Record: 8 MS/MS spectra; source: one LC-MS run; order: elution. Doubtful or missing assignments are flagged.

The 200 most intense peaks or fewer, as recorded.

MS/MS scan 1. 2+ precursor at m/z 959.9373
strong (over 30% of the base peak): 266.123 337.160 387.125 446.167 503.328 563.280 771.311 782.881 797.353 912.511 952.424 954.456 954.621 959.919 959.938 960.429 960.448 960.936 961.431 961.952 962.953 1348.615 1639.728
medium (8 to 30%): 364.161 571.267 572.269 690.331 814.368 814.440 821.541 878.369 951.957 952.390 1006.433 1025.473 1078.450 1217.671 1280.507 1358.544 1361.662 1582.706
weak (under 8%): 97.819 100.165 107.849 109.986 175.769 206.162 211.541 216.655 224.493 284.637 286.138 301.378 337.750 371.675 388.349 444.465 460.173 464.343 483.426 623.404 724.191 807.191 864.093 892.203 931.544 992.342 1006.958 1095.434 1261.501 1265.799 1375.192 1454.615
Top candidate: AHAGAYFC[Carbamidomethyl]QVHDTQGTR [80%] or AAHGAYFC[Carbamidomethyl]QVHDTQGTR [5%]
The order of two neighbouring residues is in doubt.
Fragment matches for the first candidate: {"266.12": "int(HAG)", "337.16": "b4", "571.27": "b6", "797.35": "y7-NH3", "814.37": "y7", "878.37": "b8", "959.94": "prec²⁺", "960.45": "prec²⁺ 13C", "1006.43": "b9", "1348.62": "y11", "1582.71": "y13", "1639.73": "y14"}

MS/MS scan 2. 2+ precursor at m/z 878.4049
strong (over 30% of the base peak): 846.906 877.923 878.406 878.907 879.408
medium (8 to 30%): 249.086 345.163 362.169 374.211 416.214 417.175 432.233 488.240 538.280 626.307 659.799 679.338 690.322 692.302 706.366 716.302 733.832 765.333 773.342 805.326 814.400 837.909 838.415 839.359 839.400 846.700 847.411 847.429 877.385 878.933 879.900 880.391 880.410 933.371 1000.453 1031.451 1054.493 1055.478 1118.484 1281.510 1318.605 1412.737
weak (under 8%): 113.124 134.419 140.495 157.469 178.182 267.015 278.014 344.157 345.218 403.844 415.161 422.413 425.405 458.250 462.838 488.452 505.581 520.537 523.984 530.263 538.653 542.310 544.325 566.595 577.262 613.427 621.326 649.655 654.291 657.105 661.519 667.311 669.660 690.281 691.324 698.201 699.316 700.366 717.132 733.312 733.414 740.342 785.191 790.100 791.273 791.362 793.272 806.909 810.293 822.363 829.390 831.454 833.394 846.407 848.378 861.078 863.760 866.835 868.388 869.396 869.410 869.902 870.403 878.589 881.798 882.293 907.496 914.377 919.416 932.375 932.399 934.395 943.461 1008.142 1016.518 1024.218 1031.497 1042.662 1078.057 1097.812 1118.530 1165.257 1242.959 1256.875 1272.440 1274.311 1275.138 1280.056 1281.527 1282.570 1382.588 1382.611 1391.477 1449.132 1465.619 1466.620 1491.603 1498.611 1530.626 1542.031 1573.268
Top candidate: ILM[Oxidation]TYSVQDHM[Oxidation]ETR [90%]
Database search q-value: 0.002
Fragment matches: {"374.21": "b3", "667.31": "b11-H2O²⁺", "740.34": "y6-CH4SO", "765.33": "y12²⁺", "791.36": "b13²⁺", "846.41": "prec-CH4SO²⁺", "869.40": "prec-H2O²⁺", "869.90": "prec-H2O²⁺ 13C", "870.40": "prec-H2O²⁺ 13C2", "914.38": "y7-H2O", "932.40": "y7", "1031.45": "y8", "1054.49": "y9-CH4SO", "1118.48": "y9", "1318.61": "y11-CH4SO", "1382.61": "y11"}

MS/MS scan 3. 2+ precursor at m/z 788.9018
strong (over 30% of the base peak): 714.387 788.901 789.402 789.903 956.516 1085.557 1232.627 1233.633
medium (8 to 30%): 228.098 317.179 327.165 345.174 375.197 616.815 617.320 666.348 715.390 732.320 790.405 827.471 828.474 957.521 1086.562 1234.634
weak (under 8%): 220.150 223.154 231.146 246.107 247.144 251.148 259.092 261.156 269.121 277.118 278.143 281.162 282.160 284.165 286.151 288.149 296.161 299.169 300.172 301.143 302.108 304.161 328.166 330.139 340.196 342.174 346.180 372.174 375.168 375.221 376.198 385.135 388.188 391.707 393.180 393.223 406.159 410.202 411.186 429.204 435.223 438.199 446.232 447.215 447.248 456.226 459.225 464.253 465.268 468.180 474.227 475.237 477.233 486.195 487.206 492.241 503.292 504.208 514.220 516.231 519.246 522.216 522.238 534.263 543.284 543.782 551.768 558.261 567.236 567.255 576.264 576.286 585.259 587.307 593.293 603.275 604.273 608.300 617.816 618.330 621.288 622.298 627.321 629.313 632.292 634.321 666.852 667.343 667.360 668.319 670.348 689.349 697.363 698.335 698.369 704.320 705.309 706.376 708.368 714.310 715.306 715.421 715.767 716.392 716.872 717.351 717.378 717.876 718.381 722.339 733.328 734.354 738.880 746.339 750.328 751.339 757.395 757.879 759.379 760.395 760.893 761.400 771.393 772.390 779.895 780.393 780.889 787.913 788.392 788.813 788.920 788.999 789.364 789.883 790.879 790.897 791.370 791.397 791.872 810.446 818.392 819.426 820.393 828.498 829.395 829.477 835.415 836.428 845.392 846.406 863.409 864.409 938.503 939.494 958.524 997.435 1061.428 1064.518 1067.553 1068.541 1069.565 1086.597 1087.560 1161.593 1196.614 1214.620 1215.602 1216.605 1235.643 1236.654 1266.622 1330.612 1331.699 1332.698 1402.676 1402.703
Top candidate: GSTVFEELPNKAER [99%]
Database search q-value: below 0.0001
Fragment matches: {"228.10": "b3-H2O", "246.11": "b3", "247.14": "int(VF)", "259.09": "int(EE)", "277.12": "int(FE)", "286.15": "y2-H2O", "304.16": "y2", "317.18": "a4", "327.17": "b4-H2O", "328.17": "b4-H2O 13C", "340.20": "int(PNK)", "345.17": "b4", "346.18": "b4 13C", "372.17": "int(EEL)", "375.20": "y3", "376.20": "y3 13C", "406.16": "int(FEE)", "435.22": "int(STVF)", "474.23": "b5-H2O", "477.23": "int(TVFE)", "492.24": "b5", "503.29": "y4", "519.25": "int(FEEL)", "543.28": "y9²⁺", "543.78": "y9²⁺ 13C", "593.29": "b11-NH3²⁺", "603.28": "b6-H2O", "604.27": "b6-H2O 13C", "608.30": "y10-NH3²⁺", "616.82": "y10²⁺", "617.32": "y10²⁺ 13C", "617.82": "y10²⁺ 13C2", "621.29": "b6", "666.35": "y11²⁺", "666.85": "y11²⁺ 13C", "667.36": "y11²⁺ 13C2", "697.36": "y6-NH3", "698.37": "y6-NH3 13C", "708.37": "y12-NH3²⁺", "714.39": "y6", "715.39": "y6 13C", "716.39": "y6 13C2", "716.87": "y12²⁺", "717.38": "y12²⁺ 13C", "732.32": "b7-H2O", "733.33": "b7-H2O 13C", "750.33": "b7", "760.40": "y13²⁺", "760.89": "y13²⁺ 13C", "761.40": "y13²⁺ 13C2", "779.90": "prec-H2O²⁺", "780.39": "prec-H2O²⁺ 13C", "780.89": "prec-H2O²⁺ 13C2", "788.90": "prec²⁺", "810.45": "y7-NH3", "827.47": "y7", "828.47": "y7 13C", "829.48": "y7 13C2", "835.42": "a8", "845.39": "b8-H2O", "863.41": "b8", "864.41": "b8 13C", "938.50": "y8-H2O", "939.49": "y8-NH3", "956.52": "y8", "957.52": "y8 13C", "958.52": "y8 13C2", "1067.55": "y9-H2O", "1068.54": "y9-NH3", "1085.56": "y9", "1086.56": "y9 13C", "1087.56": "y9 13C2", "1214.62": "y10-H2O", "1215.60": "y10-NH3", "1216.61": "y10-NH3 13C", "1232.63": "y10", "1233.63": "y10 13C", "1234.63": "y10 13C2", "1235.64": "y10 13C3", "1331.70": "y11", "1332.70": "y11 13C", "1402.68": "b13"}

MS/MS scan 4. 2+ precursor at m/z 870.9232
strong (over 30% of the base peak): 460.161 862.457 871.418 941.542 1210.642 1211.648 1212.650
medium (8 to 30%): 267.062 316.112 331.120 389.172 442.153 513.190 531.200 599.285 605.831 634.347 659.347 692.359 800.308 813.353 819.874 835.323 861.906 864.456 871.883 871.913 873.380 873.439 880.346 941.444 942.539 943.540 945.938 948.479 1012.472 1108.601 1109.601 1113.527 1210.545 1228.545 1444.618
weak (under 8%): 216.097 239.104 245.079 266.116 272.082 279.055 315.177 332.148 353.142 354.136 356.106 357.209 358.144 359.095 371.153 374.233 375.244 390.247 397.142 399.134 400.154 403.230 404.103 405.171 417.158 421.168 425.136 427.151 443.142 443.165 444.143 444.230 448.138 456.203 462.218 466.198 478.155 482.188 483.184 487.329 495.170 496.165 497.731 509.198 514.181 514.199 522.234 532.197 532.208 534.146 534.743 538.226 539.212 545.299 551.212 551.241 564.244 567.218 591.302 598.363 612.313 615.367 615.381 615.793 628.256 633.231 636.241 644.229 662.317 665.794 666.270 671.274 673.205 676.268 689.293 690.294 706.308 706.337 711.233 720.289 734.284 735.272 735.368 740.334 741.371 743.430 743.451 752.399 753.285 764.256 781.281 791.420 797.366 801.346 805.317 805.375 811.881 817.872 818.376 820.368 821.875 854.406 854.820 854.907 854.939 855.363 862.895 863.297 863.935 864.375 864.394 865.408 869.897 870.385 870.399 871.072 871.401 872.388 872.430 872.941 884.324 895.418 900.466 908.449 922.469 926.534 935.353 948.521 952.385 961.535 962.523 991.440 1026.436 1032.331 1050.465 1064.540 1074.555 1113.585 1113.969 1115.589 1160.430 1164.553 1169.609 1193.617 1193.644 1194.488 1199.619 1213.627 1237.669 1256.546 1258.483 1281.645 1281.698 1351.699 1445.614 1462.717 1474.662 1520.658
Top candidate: SQDEAPGDPTQQLNLK [99%]
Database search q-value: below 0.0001
Fragment matches: {"216.10": "b2", "316.11": "int(DEA)", "331.12": "b3", "357.21": "y3-NH3", "371.15": "int(GDPT)", "374.23": "y3", "442.15": "b4-H2O", "443.14": "b4-NH3", "460.16": "b4", "487.33": "y4", "513.19": "b5-H2O", "514.18": "b5-NH3", "531.20": "b5", "532.21": "b5 13C", "598.36": "y5-NH3", "605.83": "y11²⁺", "615.38": "y5", "628.26": "b6", "743.45": "y6", "800.31": "b8", "861.91": "prec-H2O²⁺", "880.35": "b9-NH3", "941.54": "y8", "942.54": "y8 13C", "943.54": "y8 13C2", "1113.59": "y10", "1193.62": "y11-NH3", "1210.64": "y11", "1211.65": "y11 13C", "1212.65": "y11 13C2", "1281.70": "y12"}

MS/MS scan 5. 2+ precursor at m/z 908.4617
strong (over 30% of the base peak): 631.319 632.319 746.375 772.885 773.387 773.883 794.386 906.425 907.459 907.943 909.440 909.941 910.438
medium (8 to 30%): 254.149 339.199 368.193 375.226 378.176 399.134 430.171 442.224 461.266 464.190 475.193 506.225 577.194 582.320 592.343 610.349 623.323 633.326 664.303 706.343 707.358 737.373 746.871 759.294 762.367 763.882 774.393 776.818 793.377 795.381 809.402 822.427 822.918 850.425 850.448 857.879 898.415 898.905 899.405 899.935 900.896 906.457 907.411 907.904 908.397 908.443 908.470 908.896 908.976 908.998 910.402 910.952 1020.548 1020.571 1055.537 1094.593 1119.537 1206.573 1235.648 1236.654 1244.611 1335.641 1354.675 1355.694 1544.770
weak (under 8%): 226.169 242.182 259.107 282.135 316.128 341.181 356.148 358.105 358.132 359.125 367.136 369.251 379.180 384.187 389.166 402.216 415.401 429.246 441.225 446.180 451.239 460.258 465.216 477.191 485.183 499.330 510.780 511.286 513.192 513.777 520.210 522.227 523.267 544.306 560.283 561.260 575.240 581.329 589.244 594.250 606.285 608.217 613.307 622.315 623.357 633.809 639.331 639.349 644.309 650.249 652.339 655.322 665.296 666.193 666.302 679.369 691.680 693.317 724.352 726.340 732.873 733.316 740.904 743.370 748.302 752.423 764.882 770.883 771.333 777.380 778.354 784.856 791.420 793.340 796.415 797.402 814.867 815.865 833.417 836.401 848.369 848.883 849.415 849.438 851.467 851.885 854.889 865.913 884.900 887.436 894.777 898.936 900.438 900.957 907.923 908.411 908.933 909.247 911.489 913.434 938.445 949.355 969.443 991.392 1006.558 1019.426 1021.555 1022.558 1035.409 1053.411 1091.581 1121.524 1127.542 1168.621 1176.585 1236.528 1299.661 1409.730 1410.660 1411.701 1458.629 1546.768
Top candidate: ATVPLQSNVIEASPDM[Oxidation]K [99%]
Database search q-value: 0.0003
Fragment matches: {"254.15": "b3-H2O", "506.23": "y4", "560.28": "y10²⁺", "575.24": "y5-H2O", "592.34": "b6-H2O", "610.35": "b6", "639.35": "int(PLQSNV)", "664.30": "y6", "679.37": "b7-H2O", "724.35": "y13²⁺", "763.88": "y14-H2O²⁺", "772.89": "y14²⁺", "773.39": "y14²⁺ 13C", "773.88": "y14²⁺ 13C2", "793.34": "y7", "822.43": "y15²⁺", "899.94": "prec-NH3²⁺", "900.44": "prec-NH3²⁺ 13C", "906.43": "y8", "1006.56": "b10-NH3", "1055.54": "y10-CH4SO", "1119.54": "y10", "1206.57": "y11", "1544.77": "y14"}

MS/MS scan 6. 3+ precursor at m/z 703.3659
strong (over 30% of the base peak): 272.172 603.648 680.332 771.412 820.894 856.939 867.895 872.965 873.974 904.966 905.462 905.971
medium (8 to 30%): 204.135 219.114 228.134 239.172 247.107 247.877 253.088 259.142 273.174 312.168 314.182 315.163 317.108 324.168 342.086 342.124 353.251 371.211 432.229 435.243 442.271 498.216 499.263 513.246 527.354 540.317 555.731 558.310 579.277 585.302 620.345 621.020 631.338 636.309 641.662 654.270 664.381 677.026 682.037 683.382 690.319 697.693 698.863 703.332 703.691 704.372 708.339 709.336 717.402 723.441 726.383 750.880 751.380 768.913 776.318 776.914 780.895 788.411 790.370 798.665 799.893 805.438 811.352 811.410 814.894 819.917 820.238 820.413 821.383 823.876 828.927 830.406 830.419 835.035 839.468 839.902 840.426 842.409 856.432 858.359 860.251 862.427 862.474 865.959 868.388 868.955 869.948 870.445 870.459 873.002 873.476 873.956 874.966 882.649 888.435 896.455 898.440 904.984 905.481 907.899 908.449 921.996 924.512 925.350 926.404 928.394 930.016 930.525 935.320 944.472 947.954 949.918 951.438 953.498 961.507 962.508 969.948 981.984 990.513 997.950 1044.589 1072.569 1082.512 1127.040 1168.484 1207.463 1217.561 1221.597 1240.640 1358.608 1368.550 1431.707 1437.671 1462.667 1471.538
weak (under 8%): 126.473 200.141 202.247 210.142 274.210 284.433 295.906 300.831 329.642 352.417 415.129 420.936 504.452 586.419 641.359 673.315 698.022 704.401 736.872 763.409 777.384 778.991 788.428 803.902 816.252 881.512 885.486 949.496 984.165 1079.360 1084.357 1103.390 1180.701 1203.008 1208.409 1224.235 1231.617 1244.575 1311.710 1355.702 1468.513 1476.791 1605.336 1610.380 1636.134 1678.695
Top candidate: WLAVDHENVRPDM[Oxidation]VLLGK [90%]
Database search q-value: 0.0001
Fragment matches: {"204.14": "y2", "272.17": "a2", "371.21": "b3", "585.30": "b5", "603.65": "y16³⁺", "620.35": "y11-H2O²⁺", "682.04": "prec-CH4SO³⁺", "697.69": "prec-NH3³⁺", "698.02": "prec-NH3³⁺ 13C", "708.34": "b12-NH3²⁺", "790.37": "b13²⁺", "811.41": "y14-NH3²⁺", "819.92": "y14²⁺", "820.41": "y14²⁺ 13C", "839.90": "b14²⁺", "872.97": "y16-CH4SO²⁺", "896.46": "b15²⁺", "904.97": "y16²⁺", "905.46": "y16²⁺ 13C", "905.97": "y16²⁺ 13C2", "944.47": "b16-NH3²⁺", "961.51": "y17²⁺", "1044.59": "y9"}

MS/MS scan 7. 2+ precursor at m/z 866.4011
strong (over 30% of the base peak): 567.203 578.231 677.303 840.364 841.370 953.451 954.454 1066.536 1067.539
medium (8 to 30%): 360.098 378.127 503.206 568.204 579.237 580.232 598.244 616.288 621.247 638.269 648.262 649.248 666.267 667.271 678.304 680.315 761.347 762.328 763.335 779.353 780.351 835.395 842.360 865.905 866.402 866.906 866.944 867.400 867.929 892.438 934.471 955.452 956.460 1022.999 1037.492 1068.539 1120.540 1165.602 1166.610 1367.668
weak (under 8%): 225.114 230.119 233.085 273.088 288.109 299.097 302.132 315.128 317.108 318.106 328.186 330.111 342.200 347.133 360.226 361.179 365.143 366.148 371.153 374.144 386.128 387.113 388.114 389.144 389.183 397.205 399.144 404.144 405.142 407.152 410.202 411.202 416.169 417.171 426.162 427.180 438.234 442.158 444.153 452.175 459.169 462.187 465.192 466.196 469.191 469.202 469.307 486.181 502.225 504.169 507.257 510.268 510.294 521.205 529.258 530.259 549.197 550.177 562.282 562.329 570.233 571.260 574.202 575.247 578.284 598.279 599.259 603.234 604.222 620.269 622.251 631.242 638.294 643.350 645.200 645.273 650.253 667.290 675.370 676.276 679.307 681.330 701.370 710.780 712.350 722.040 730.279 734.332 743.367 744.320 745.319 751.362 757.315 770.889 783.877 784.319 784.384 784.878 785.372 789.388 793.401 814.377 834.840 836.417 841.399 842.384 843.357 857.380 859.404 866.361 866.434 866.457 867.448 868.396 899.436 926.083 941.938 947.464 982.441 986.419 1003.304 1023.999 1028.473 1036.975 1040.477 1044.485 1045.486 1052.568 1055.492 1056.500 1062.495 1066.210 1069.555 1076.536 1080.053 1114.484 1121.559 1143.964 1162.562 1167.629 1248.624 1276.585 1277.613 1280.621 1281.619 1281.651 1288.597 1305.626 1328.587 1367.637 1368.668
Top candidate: YSNSDVIIYVGC[Carbamidomethyl]GER [99%]
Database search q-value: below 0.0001
Fragment matches: {"299.10": "int(NSD-H2O)", "302.13": "int(SDV)", "317.11": "int(NSD)", "328.19": "int(DVI)", "347.13": "b3-H2O", "361.18": "y3", "365.14": "b3", "452.18": "b4", "503.21": "y4-H2O", "521.21": "y4", "549.20": "b5-H2O", "550.18": "b5-NH3", "567.20": "b5", "568.20": "b5 13C", "578.23": "y5", "579.24": "y5 13C", "648.26": "b6-H2O", "649.25": "b6-NH3", "650.25": "b6-NH3 13C", "666.27": "b6", "667.27": "b6 13C", "677.30": "y6", "678.30": "y6 13C", "679.31": "y6 13C2", "751.36": "a7", "761.35": "b7-H2O", "762.33": "b7-NH3", "763.34": "b7-NH3 13C", "779.35": "b7", "780.35": "b7 13C", "840.36": "y7", "841.37": "y7 13C", "857.38": "prec-H2O²⁺", "866.40": "prec²⁺", "866.91": "prec²⁺ 13C", "892.44": "b8", "953.45": "y8", "954.45": "y8 13C", "955.45": "y8 13C2", "956.46": "y8 13C3", "1037.49": "b9-H2O", "1055.49": "b9", "1056.50": "b9 13C", "1066.54": "y9", "1067.54": "y9 13C", "1068.54": "y9 13C2", "1165.60": "y10", "1166.61": "y10 13C", "1280.62": "y11", "1281.62": "y11 13C", "1367.67": "y12", "1368.67": "y12 13C"}

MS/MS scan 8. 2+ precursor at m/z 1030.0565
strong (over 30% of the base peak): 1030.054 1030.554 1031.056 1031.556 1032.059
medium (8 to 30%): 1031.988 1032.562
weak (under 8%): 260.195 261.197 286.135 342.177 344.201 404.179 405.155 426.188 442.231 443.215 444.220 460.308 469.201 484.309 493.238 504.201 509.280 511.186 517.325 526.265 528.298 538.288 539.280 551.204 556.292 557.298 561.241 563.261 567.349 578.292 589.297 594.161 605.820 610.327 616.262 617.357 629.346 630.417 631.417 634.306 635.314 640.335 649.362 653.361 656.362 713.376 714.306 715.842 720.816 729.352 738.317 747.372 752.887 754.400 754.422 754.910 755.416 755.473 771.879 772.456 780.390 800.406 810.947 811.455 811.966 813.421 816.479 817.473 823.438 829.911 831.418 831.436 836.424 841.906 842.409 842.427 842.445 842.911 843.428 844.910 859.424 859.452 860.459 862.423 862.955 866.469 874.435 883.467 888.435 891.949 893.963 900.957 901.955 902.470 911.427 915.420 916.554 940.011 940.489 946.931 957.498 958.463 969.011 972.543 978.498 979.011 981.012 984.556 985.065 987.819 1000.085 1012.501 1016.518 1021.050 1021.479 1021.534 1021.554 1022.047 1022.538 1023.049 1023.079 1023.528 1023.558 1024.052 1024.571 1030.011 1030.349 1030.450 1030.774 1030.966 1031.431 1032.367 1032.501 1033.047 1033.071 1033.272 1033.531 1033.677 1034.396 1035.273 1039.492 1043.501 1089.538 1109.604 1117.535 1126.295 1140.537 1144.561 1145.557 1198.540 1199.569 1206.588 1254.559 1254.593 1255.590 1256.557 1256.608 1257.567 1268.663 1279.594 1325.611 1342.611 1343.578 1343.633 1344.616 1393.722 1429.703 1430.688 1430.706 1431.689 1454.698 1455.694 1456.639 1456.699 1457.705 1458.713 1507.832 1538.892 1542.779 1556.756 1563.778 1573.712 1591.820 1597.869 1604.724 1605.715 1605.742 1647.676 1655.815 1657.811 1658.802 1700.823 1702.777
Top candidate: RFC[Carbamidomethyl]GLPQPSTVGELGTVLK [99%]
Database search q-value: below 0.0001
Fragment matches: {"260.20": "y2", "460.31": "y4", "504.20": "b4-NH3", "517.33": "y5", "630.42": "y6", "631.42": "y6 13C", "634.31": "b5", "635.31": "b5 13C", "656.36": "y13-NH3²⁺", "771.88": "b14²⁺", "800.41": "b15²⁺", "816.48": "y8", "841.91": "b16-H2O²⁺", "842.41": "b7-NH3", "859.42": "b7", "891.95": "b17-NH3²⁺", "1021.05": "prec-H2O²⁺", "1021.53": "prec-NH3²⁺", "1021.55": "prec-H2O²⁺ 13C", "1022.05": "prec-H2O²⁺ 13C2", "1030.05": "prec²⁺", "1030.55": "prec²⁺ 13C", "1031.06": "prec²⁺ 13C2", "1031.56": "prec²⁺ 13C3", "1043.50": "b9", "1144.56": "b10", "1145.56": "b10 13C", "1429.70": "b13", "1430.71": "b13 13C", "1538.89": "y15", "1542.78": "b14", "1700.82": "b16"}

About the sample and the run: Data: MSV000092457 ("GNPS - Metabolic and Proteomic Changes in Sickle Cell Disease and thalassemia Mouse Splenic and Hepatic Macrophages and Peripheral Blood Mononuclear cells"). In terms of species, the sample is from Mus musculus. The study asks how macrophage metabolism and proteome are reprogrammed in two mouse models of beta-globin disorders: Berkeley sickle cell mice (Berk-ss) and beta-thalassemia mice (Hbbth3/+). Both are compared with background C57BL6/J mice. Spleen macrophages, liver macrophages and peripheral blood mononuclear cells were profiled by metabolomics and proteomics. Experimental condition: material: spleen macrophages; health: beta-thalassemia; genotype: Hbbth3/+ (heterozygous beta1/beta2 globin deletion). Proteolysis was carried out with trypsin. The instrument was timsTOF Pro 2.